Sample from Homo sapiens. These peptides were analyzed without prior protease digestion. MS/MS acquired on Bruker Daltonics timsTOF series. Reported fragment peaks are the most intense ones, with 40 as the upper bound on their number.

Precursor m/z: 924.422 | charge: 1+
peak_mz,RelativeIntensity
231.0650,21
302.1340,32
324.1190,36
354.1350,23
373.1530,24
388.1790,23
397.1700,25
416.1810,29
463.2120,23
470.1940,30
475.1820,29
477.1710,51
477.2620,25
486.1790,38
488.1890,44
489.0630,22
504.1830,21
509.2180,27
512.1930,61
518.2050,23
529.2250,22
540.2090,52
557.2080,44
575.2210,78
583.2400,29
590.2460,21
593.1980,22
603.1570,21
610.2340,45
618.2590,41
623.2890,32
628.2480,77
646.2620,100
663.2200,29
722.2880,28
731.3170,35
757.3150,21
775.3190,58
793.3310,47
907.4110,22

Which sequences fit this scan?
TEAADSAFL [0.99]

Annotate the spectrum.
y6 623.2890, b3 302.1340, b4 373.1530, b5 488.1890, b6 575.2210, b7 646.2620, b8 793.3310, b5-H2O 470.1940, b6-H2O 557.2080, b7-H2O 628.2480, b8-H2O 775.3190, a7 618.2590, precursor-NH3 907.4110